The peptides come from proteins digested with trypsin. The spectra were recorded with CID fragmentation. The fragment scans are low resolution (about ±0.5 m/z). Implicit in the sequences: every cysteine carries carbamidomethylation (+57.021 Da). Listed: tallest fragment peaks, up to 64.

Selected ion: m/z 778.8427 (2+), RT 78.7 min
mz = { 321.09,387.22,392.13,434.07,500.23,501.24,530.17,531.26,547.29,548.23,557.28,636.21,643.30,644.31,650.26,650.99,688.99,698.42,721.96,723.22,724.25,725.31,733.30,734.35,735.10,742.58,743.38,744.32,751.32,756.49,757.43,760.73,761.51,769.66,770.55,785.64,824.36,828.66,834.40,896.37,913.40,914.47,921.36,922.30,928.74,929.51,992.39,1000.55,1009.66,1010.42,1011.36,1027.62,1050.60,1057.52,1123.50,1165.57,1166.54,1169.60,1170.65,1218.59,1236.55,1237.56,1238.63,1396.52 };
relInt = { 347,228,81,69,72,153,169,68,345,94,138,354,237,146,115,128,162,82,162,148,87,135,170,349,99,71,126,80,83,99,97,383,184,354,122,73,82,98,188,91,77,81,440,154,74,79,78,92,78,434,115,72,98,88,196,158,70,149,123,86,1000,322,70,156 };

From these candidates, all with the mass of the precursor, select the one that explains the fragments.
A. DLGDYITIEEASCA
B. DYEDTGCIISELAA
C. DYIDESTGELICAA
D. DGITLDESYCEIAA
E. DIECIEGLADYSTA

Selected: C, DYIDESTGELICAA.

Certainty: 99%
What each peak is: 321.09 -> y3, 434.07 -> y4, 547.29 -> y5, 733.30 -> y7, 834.40 -> y8, 921.36 -> y9, 1050.60 -> y10, 1165.57 -> y11, 392.13 -> b3, 636.21 -> b5, 723.22 -> b6, 824.36 -> b7, 1010.42 -> b9, 1123.50 -> b10, 1236.55 -> b11, 1396.52 -> b12, 992.39 -> b9-18, 1218.59 -> b11-18, 769.66 -> precursor-18^2+, 548.23 -> y5 M+1, 724.25 -> b6 M+1, 922.30 -> y9 M+1, 1011.36 -> b9 M+1, 1166.54 -> y11 M+1, 1237.56 -> b11 M+1